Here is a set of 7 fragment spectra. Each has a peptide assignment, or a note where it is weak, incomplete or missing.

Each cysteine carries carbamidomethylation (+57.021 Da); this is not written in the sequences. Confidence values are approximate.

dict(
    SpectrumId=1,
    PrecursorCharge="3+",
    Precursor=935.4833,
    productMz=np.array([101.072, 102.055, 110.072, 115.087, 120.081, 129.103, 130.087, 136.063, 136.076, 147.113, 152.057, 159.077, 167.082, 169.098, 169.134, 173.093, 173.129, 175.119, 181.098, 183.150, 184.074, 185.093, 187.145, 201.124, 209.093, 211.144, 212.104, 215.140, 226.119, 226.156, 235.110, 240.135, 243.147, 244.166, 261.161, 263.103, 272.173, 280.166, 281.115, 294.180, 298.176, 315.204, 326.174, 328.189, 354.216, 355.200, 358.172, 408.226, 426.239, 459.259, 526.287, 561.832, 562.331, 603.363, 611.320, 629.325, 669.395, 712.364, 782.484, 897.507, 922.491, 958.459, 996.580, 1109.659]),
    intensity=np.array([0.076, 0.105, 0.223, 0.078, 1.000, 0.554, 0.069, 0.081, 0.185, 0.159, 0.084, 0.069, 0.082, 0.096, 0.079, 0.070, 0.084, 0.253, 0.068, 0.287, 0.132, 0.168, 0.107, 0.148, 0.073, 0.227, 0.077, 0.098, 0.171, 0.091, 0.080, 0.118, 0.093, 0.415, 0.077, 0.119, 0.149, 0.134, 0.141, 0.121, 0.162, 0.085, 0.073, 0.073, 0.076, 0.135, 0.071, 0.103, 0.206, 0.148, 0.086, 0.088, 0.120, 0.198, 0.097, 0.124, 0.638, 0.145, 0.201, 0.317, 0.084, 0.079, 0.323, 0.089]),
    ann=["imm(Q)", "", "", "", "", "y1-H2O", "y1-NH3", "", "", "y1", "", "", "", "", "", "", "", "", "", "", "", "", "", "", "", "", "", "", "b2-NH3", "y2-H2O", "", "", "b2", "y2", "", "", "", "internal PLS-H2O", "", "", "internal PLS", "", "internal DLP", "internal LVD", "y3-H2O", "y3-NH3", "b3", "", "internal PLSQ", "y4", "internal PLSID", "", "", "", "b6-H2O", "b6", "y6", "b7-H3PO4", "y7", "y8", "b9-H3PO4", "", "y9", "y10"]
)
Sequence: NKDGTIT[+79.9663]PLSIDGTTTLVDLPLSQPK, 85%; else something unlisted, 15%
Mass error: +0.9 ppm | Matched intensity: 47% | Cleavages seen: 11 of 25 | Order not shown by the fragments: N1-K2, G4-I6, T7-T16, P21-L22, S23-Q24

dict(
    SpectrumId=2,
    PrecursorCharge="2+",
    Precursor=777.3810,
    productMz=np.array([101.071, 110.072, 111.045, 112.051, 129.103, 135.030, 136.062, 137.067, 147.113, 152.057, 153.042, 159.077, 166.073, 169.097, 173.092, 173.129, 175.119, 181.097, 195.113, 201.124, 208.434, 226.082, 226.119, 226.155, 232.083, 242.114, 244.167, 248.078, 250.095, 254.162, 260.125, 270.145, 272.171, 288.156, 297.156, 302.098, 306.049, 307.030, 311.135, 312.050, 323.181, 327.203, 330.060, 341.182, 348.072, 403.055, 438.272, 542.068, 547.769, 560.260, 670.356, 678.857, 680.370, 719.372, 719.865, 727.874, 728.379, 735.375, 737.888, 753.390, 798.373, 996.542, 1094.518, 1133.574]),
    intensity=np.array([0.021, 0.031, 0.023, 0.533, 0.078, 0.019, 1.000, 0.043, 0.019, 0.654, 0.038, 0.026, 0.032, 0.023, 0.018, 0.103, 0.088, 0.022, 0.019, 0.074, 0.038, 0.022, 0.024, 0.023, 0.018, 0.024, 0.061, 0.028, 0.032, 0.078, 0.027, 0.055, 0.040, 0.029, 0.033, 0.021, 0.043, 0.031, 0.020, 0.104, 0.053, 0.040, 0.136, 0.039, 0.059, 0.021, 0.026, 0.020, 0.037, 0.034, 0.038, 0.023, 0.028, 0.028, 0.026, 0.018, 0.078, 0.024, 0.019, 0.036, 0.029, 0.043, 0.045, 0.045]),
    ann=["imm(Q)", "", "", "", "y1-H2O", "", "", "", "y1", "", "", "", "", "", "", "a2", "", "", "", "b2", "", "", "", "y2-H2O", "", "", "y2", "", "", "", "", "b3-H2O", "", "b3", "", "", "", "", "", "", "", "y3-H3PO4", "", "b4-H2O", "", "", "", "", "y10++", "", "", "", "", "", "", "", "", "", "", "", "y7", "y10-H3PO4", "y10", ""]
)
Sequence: SLSATPAQSASKT[+79.9663]PK, 75%; else SLSATPAQS[+79.9663]ASKTPK, 5%; else SLSATPAQSAS[+79.9663]KTPK, 5%
Too few site-determining ions to place the modification firmly.

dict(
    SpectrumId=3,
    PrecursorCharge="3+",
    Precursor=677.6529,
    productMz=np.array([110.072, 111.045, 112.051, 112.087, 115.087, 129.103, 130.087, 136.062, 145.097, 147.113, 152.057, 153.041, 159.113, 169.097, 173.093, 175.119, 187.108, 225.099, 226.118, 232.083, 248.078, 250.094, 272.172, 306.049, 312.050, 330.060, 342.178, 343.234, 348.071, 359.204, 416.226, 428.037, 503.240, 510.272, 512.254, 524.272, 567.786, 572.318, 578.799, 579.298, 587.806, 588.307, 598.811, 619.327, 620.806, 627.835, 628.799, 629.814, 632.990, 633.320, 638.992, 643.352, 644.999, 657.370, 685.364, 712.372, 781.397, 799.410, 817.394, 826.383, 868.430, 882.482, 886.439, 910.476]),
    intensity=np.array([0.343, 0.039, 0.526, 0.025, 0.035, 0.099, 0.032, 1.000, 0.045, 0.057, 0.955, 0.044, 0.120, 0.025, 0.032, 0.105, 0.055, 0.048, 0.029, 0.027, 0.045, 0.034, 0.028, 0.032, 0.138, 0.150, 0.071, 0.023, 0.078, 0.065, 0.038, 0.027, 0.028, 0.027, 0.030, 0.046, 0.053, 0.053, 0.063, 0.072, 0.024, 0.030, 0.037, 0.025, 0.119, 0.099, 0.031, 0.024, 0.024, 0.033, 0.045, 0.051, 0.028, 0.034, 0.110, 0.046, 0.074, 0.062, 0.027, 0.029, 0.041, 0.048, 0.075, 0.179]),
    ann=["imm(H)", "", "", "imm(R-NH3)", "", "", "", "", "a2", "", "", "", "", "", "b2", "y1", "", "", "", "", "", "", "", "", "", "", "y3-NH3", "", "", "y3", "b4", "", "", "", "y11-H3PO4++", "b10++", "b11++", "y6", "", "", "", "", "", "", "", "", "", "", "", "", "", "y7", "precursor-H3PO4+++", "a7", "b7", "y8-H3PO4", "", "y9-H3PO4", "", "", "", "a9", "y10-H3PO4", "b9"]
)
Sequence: TASRPTAPQHSSS[+79.9663]AGGVPSR, 85%; else TASRPTAPQHSS[+79.9663]SAGGVPSR, 10%
Too few site-determining ions to place the modification firmly.
Mass error: +1.9 ppm | Matched intensity: 25% | Cleavages seen: 10 of 19 | Order not shown by the fragments: T1-A2, S3-R4, P5-A7, P8-Q9, S12-S13, G15-V17, P18-S19

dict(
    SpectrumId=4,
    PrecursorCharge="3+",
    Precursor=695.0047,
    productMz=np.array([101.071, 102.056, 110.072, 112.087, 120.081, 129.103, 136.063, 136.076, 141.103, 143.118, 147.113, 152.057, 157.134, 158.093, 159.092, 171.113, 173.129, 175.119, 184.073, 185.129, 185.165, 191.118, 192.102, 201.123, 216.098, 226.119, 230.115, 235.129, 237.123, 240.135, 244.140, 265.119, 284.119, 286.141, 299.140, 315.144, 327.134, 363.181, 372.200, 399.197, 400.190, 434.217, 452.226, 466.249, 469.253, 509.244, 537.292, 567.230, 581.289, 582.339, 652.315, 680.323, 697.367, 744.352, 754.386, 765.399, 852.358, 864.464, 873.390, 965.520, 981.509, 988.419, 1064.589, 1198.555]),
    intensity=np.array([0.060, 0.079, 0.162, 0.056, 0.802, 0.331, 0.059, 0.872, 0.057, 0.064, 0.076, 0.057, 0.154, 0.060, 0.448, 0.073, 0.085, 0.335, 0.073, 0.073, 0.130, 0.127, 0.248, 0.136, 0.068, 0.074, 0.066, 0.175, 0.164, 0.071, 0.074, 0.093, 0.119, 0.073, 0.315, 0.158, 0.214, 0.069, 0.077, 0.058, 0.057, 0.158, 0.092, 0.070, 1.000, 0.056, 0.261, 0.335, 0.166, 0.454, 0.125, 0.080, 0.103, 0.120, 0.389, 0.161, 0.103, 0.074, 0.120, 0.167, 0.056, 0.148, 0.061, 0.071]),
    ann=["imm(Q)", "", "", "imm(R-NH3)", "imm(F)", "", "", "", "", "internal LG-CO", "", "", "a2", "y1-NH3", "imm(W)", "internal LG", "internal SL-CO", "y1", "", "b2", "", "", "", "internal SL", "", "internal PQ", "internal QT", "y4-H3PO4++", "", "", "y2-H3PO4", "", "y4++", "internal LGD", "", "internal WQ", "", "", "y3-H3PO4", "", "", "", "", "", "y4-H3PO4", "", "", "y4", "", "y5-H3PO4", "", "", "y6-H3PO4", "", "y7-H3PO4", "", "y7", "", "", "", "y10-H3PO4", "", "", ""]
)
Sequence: ALWQTSLGFGGLGDIPQS[+79.9663]R, 99%
Mass error: -0.6 ppm | Matched intensity: 51% | Cleavages seen: 4 of 18 | Order not shown by the fragments: A1-L2, W3-L12, G13-I15, P16-S18

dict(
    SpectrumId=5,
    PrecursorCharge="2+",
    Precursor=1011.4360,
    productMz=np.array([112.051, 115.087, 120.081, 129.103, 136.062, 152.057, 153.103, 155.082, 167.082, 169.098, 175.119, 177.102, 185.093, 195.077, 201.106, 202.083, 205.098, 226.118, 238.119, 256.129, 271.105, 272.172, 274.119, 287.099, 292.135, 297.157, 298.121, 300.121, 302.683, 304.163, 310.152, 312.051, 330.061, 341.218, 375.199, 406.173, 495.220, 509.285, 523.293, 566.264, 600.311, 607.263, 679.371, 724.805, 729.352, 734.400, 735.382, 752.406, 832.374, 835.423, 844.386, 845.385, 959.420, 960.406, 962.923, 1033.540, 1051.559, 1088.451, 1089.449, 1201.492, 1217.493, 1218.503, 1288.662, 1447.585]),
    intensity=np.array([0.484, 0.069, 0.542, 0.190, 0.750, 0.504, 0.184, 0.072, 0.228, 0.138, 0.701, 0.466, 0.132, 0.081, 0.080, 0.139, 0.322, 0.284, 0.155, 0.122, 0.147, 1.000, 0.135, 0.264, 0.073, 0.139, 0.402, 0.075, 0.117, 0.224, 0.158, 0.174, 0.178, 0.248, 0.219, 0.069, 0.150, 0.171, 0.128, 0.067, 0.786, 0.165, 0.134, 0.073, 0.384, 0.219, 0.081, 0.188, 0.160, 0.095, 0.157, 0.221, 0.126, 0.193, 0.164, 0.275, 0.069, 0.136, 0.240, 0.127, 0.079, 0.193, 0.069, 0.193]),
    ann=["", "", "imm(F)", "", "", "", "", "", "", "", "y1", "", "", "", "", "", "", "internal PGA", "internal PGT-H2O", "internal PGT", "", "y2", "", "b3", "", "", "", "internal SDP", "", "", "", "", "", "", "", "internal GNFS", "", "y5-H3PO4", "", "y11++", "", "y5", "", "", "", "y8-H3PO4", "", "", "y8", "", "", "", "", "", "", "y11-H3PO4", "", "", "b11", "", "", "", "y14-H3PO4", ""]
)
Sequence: DGNFSDPGTPTTPGAPGT[+79.9663]PR, 85%; else something unlisted, 15%
Mass error: +2.3 ppm | Matched intensity: 32% | Cleavages seen: 7 of 19 | Order not shown by the fragments: D1-N3, F4-T9, P10-T11, P13-A15, P16-T18

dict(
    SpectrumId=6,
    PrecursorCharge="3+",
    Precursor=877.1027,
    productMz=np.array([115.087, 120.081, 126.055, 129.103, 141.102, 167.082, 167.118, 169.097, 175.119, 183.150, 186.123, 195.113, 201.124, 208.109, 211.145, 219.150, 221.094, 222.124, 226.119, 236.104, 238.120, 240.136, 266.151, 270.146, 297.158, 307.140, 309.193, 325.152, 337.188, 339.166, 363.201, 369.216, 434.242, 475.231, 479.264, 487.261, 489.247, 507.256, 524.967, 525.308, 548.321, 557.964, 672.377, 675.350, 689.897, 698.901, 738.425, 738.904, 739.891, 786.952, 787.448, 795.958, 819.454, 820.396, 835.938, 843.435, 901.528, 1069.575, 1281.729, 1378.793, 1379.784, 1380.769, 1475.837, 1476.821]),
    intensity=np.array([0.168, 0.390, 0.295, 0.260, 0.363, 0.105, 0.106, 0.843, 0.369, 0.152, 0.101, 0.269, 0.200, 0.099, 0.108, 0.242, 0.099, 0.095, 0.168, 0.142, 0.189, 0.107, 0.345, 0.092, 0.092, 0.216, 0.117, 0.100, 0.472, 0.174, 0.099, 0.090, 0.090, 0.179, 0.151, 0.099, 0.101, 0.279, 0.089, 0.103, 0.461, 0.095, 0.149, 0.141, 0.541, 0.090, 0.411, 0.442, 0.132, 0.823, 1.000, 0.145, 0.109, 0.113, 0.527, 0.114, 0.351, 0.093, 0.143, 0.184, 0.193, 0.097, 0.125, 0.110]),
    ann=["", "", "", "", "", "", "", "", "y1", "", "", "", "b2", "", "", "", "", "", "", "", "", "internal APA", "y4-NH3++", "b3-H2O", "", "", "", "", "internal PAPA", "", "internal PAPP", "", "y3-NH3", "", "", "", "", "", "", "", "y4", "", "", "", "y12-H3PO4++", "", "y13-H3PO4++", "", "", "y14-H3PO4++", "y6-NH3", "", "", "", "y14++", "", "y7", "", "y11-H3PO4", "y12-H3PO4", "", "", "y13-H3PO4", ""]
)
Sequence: LSSS[+79.9663]PAPAPAPPPPTIS[+79.9663]PQKPYIR, 55%; else LSS[+79.9663]SPAPAPAPPPPTIS[+79.9663]PQKPYIR, 20%; else LSSS[+79.9663]PAPAPAPPPPT[+79.9663]ISPQKPYIR, 10%; else something unlisted, 15%
Too few site-determining ions to place the modification firmly.

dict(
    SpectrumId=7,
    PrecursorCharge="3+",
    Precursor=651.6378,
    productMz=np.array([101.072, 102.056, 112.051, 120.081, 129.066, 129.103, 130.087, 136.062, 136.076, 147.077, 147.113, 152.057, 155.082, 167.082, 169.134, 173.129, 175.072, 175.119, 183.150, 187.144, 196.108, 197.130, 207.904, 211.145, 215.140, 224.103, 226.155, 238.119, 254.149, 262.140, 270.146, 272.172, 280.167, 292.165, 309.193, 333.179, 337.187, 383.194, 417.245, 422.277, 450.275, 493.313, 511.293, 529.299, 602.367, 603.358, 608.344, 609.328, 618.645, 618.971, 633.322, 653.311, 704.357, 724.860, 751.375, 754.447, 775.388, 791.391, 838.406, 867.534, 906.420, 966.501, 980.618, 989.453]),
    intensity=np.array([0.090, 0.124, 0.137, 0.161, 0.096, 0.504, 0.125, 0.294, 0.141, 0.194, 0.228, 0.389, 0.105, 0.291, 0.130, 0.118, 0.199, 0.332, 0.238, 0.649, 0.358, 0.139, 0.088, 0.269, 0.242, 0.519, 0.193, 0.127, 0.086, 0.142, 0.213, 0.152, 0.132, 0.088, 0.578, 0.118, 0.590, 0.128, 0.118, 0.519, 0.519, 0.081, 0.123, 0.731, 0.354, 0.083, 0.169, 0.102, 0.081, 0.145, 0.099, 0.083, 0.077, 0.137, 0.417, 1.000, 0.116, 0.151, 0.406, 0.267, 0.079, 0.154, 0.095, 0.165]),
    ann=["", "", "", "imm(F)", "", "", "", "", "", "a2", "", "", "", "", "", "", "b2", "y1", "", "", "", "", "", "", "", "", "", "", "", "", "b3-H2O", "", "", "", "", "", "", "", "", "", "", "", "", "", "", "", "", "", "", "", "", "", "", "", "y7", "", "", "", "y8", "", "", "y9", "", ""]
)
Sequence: SSLTS[+79.9663]GSSSIKSPGFSTSR, 35%; else SSLT[+79.9663]SGSSSIKSPGFSTSR, 25%; else SSLTSGS[+79.9663]SSIKSPGFSTSR, 10%; else SSLTSGSS[+79.9663]SIKSPGFSTSR, 5%; else something unlisted, 25%
Too few site-determining ions to place the modification firmly.

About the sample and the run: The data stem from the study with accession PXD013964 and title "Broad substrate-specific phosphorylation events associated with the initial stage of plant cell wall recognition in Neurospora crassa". The biological material was derived from Neurospora crassa. Mycelia lysed, reduced, alkylated, trypsin digested, C18 desalted; 200 µg peptides enriched for phosphopeptides by Fe3+-NTA IMAC; label-free LC-MS/MS on Q Exactive (HF) for global and phospho-proteome. enzyme=trypsin.